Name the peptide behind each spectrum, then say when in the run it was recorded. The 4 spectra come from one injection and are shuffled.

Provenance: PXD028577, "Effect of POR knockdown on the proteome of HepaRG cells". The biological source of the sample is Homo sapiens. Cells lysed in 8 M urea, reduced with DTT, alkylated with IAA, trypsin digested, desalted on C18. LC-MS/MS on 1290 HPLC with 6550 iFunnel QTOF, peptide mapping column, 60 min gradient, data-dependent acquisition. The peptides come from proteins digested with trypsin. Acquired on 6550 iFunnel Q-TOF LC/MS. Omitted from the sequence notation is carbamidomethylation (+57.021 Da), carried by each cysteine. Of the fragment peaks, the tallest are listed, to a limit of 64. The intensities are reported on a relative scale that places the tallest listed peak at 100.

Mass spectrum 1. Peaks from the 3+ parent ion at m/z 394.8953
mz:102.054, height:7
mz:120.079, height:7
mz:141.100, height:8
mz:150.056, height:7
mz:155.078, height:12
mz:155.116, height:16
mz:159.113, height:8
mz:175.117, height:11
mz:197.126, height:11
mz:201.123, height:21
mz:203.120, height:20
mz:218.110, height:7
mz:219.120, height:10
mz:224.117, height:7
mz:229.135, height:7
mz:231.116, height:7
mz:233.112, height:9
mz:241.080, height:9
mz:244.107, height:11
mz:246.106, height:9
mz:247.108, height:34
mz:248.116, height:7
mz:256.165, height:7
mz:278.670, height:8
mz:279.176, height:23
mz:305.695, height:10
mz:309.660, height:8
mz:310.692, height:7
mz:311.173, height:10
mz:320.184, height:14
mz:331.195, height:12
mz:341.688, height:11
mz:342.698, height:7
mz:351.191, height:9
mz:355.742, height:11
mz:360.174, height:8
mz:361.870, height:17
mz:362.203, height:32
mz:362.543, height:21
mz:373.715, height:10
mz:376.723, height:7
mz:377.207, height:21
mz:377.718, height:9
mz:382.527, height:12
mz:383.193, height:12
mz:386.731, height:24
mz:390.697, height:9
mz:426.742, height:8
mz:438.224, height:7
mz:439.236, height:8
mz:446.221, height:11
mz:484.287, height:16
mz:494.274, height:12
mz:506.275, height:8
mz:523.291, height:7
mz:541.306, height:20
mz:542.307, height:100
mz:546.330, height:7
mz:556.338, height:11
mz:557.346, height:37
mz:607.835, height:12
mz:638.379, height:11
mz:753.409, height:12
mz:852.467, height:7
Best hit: VPVKDVVDPSK
Assignment confidence: 0.98
Peak labels:
  542.307 y10^2
  361.870 y10^3
  331.195 y3
  197.126 b2
  638.379 b6
  446.221 y4
  426.742 b8^2
  310.692 b6-H2O^2
  852.467 b8
RT: 14.8 min

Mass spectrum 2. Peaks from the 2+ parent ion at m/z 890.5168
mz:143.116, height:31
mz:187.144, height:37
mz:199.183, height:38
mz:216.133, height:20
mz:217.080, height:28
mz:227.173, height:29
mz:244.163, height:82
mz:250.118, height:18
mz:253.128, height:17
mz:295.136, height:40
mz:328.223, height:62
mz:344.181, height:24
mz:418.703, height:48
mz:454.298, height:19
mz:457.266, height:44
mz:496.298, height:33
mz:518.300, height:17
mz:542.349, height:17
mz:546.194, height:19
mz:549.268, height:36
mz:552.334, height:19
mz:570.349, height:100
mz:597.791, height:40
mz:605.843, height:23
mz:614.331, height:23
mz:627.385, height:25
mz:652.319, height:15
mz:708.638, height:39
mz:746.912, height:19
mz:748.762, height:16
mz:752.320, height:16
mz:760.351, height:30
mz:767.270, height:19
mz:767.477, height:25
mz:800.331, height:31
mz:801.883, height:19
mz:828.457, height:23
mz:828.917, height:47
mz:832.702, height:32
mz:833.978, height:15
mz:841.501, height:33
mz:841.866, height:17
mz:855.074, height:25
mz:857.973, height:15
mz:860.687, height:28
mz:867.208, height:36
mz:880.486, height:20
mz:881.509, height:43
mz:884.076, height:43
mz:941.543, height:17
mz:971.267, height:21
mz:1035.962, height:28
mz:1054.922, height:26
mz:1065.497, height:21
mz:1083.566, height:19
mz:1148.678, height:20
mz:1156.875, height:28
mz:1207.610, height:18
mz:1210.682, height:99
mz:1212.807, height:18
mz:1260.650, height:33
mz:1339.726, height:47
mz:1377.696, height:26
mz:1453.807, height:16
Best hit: ILTLEPTALTICPIPK
Assignment confidence: 0.99
Peak labels:
  570.349 b5
  1210.682 y11
  244.163 y2
  328.223 b3
  1339.726 y12
  457.266 LTLE internal
  881.509 prec-H2O^2
  199.183 a2
  227.173 b2
  344.181 TLE internal
  614.331 y5
  605.843 y11^2
  828.457 y7
  1148.678 b11-H2O
  552.334 b5-H2O
  454.298 y4
  941.543 y8
  542.349 a5
  833.978 y15^2
RT: 41.0 min

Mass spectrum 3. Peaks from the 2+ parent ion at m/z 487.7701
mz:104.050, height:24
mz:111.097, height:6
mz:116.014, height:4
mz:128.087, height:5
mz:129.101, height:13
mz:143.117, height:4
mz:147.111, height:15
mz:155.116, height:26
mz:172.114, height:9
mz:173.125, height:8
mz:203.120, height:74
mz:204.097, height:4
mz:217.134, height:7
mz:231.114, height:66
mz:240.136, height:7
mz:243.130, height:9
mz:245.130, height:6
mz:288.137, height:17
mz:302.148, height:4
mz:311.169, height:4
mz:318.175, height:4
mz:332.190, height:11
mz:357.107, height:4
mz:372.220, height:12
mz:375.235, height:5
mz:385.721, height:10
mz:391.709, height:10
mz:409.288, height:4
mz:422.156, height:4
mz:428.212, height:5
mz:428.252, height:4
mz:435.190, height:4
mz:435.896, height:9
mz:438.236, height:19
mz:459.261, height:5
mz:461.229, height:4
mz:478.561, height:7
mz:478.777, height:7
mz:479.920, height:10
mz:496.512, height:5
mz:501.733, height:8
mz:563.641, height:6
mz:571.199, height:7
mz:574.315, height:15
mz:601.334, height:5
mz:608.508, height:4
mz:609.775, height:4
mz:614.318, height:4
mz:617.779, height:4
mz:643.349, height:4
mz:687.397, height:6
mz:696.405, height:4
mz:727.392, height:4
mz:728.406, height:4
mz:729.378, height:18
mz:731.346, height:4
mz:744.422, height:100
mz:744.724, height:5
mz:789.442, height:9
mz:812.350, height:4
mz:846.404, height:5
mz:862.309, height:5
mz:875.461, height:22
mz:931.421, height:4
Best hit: VMGLIEGQK
Assignment confidence: 0.99
Peak labels:
  744.422 y7
  203.120 a2
  231.114 b2
  104.050 imm(M)
  875.461 y8
  438.236 y8^2
  288.137 b3
  574.315 y5
  147.111 y1
  129.101 y1-H2O
  332.190 y3
  243.130 IE internal
  687.397 y6
  428.212 IEGQ internal
  727.392 y7-NH3
  643.349 b6
  461.229 y4
RT: 20.1 min

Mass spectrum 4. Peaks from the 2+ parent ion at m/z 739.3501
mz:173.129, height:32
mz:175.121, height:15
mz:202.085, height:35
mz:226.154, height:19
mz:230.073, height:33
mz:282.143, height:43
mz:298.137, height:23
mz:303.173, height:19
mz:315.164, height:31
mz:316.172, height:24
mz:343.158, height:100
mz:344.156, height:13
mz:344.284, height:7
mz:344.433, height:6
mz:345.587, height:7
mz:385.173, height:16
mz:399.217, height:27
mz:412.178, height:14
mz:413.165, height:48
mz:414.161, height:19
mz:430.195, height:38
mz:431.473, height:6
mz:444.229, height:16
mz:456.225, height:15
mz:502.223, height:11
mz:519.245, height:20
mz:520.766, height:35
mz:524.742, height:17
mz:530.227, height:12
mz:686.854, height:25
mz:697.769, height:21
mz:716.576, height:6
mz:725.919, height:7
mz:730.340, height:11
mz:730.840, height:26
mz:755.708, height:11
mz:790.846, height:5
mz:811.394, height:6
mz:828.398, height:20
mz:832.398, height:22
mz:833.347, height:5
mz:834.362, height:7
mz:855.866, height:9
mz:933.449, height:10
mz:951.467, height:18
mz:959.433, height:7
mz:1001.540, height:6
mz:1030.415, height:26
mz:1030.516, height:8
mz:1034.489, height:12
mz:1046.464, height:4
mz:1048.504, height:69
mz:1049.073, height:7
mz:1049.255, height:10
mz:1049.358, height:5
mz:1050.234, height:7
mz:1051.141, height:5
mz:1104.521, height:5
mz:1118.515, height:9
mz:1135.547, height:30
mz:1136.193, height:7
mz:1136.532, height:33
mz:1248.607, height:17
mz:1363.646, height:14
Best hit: NDLSPTTVMSEGAR
Assignment confidence: 0.99
Peak labels:
  343.158 b3
  1048.504 y10
  413.165 b4-NH3
  430.195 b4
  202.085 a2
  230.073 b2
  315.164 a3
  1135.547 y11
  399.217 LSPT internal
  730.840 prec-NH3^2
  832.398 y8-H2O
  519.245 y5
  828.398 b8
  303.173 y3
  951.467 y9
  524.742 y10^2
  1248.607 y12
  175.121 y1
  1363.646 y13
  412.178 b4-H2O
  502.223 y5-NH3
  730.340 prec-H2O^2
  933.449 y9-H2O
  1118.515 y11-NH3
  1030.516 y10-H2O
  959.433 b9
  811.394 b8-NH3
  1046.464 b10
RT: 23.1 min